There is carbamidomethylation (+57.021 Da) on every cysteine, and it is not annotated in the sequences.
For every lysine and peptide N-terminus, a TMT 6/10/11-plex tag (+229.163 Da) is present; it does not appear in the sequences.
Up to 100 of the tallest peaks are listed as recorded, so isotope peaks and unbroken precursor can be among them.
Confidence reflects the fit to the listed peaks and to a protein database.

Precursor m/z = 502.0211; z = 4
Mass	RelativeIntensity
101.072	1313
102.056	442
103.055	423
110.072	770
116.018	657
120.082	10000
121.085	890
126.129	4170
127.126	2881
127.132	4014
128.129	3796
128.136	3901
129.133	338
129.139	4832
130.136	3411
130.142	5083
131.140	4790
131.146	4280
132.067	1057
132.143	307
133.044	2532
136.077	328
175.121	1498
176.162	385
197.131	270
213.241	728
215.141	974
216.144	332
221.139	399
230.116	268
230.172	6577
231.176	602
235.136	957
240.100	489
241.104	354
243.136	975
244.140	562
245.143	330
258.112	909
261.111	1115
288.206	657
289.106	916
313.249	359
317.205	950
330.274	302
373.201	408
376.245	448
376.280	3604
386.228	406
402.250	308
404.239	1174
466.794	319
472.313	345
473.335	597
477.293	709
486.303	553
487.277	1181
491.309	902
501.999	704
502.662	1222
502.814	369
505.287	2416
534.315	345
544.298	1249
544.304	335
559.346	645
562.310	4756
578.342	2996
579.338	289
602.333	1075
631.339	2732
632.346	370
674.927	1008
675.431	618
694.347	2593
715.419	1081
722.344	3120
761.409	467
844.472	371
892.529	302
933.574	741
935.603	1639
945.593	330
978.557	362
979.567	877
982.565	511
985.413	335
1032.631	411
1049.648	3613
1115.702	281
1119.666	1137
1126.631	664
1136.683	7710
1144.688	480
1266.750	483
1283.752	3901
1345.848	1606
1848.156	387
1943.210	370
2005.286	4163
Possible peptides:
  SSTGCFSNKSDK (confidence 99%)
Mods: only the fixed ones
Backbone bonds with an ion: 11 of 11
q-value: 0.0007
From protein: Plakophilin-1 (PKP1, Q13835)
Position in protein: 509-520
Protein's organism: Homo sapiens
Observed mass: 2004.055 Da
Order not fixed by the main ion series: none
Fragment annotation: y1 at 376.280; y2 at 491.309; y3 at 578.342; y4 at 935.603; y5 at 1049.648; y6 at 1136.683; y7 at 1283.752; b1 at 317.205; b2 at 404.239; b3 at 505.287; b4 at 562.310; b5 at 722.344; b2-H2O at 386.228; b3-H2O at 487.277; b4-H2O at 544.298; a2 at 376.245; a3 at 477.293; a4 at 534.315; a5 at 694.347; int(NK) at 472.313; int(SNK) at 559.346; imm F at 120.082; imm C(cam) at 133.044; cleaved tag at 230.172; reporter at 126.129; reporter at 127.126; reporter at 127.132; reporter at 128.129; reporter at 128.136; reporter at 129.133; reporter at 129.139; reporter at 130.136; reporter at 130.142; reporter at 131.140; reporter at 131.146; imm F M+1 at 121.085; reporter M+1 at 132.143; cleaved tag M+1 at 231.176

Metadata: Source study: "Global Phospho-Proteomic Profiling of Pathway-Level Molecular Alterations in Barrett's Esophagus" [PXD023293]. Derived from Homo sapiens. The sample: material: esophageal biopsy; multiplexed: Barrett's esophagus, paired adjacent normal and non-Barrett's control biopsies. The proteins were cleaved with trypsin. The measurements were made on Q Exactive HF-X. Processing: isotope clusters collapsed and converted to charge 1; other peaks left as measured.